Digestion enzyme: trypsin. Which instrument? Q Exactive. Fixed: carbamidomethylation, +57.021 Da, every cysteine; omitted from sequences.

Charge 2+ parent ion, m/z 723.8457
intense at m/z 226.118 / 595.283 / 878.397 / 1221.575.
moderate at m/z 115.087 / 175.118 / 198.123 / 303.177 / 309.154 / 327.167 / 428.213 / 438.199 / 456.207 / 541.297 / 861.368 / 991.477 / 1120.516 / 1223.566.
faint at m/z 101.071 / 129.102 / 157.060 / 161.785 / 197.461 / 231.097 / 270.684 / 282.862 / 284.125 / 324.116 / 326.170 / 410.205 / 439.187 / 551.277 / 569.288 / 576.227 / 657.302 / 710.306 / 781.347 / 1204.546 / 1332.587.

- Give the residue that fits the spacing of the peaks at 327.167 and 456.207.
  It works out to 129.040, which fits glutamate (E) (residue mass 129.043).

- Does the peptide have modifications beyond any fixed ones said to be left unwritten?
  No.

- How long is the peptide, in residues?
  It has 12 residues.

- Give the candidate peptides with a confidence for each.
  PQTELPADYEQR
Confidence: almost certain

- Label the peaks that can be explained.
  y1 = 175.118, y2 = 303.177, y4 = 595.283, y5 = 710.306, y6 = 781.347, y7 = 878.397, y8 = 991.477, y9 = 1120.516, y10 = 1221.575, b2 = 226.118, b3 = 327.167, b4 = 456.207, b5 = 569.288, y7-NH3 = 861.368, y10-NH3 = 1204.546, y11-NH3 = 1332.587, b3-H2O = 309.154, b4-H2O = 438.199, b4-NH3 = 439.187, b5-H2O = 551.277, a2 = 198.123, a4 = 428.213, a5 = 541.297, int TE = 231.097, int PAD = 284.125, int PADYE = 576.227, imm. Q = 101.071